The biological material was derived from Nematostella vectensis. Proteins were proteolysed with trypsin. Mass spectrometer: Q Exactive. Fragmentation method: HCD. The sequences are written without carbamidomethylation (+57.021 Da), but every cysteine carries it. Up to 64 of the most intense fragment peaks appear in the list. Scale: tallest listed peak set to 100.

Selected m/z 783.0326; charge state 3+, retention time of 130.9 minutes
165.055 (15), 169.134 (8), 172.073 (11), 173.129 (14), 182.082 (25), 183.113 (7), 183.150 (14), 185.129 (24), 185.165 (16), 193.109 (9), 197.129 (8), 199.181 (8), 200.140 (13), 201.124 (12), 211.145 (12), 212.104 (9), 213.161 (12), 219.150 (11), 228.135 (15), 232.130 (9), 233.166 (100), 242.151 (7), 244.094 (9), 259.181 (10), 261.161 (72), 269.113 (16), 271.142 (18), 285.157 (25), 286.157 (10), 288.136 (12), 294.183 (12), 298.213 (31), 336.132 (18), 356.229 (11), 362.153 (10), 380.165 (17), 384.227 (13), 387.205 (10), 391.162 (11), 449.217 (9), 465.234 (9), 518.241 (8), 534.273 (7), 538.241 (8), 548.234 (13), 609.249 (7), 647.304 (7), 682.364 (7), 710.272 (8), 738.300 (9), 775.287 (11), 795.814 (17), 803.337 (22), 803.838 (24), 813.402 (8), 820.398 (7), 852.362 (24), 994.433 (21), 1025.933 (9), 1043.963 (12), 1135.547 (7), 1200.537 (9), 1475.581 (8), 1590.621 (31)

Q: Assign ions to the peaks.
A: {"y2": 294.183, "y5": 682.364, "y6": 813.402, "y9": 1200.537, "y11": 1475.581, "y11++": 738.300, "y12": 1590.621, "y12++": 795.814, "y13++": 852.362, "y16++": 994.433, "y17++": 1043.963, "b2": 261.161, "a2": 233.166, "int(VGN)": 271.142, "int(GNL)": 285.157, "int(VGNL)": 384.227}

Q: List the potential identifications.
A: LFVGNLIDCDEEEMKEMFK (prob. 99%)

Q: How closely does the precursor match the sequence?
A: Computed m/z 783.0267, giving +7.6 ppm error.

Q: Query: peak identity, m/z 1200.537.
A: The ion y9 gives the peak at m/z 1200.537; it corresponds to the last 9 residues (EEEMKEMFK), charge 1+.

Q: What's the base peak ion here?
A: m/z 233.166 represents a2, namely the first 2 residues (LF), charge 1+, minus CO.

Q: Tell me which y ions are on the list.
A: y2, y5, y6, y9, y11, y12, y13, y16 and y17.